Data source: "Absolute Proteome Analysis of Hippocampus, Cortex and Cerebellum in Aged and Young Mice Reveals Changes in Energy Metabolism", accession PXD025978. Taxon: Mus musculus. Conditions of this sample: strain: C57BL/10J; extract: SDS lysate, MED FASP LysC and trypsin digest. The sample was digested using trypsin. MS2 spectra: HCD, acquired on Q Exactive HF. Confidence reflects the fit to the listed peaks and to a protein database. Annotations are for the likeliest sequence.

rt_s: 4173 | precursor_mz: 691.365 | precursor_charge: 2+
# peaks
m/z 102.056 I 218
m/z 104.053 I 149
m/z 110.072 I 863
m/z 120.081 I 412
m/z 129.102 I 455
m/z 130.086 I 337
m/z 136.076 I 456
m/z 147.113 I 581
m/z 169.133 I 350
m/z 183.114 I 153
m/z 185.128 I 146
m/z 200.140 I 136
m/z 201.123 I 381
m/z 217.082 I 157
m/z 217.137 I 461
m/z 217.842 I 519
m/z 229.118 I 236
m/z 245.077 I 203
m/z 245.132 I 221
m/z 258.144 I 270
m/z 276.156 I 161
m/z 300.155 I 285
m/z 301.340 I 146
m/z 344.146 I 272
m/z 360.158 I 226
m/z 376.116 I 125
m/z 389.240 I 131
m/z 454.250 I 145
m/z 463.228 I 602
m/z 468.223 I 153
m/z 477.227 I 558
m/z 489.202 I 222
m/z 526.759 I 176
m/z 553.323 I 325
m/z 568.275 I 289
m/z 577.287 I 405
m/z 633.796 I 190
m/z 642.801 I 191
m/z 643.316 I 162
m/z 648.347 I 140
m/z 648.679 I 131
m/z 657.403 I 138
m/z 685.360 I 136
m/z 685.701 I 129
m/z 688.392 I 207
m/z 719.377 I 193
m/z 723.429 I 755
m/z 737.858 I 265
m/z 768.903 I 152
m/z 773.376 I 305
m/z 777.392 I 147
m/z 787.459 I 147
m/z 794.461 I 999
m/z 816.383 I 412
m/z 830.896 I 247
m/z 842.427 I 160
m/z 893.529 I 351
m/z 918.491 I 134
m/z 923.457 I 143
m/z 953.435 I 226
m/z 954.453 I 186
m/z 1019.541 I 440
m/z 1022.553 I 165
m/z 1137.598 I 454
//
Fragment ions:
794.461	y(8)
110.072	H immonium
723.429	y(7)
217.137	a(2)
1137.598	y(11)
893.529	y(9)
553.323	y(5)
300.155	internal-EVA
344.146	internal-DEV
360.158	b(3)
489.202	b(4)
245.132	b(2)
102.056	E immonium
104.053	M immonium
454.250	y(4)
376.116	internal-MDE
Likeliest peptide: LMDEVAGIVAARH [very strong]
Modified residues: none | Calculated mass: 1380.7184 Da | Share of listed intensity explained: 33% | Bonds covered: 7 of 12 | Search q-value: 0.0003 | Protein's organism: Mus musculus | Neutral mass: 1380.715 Da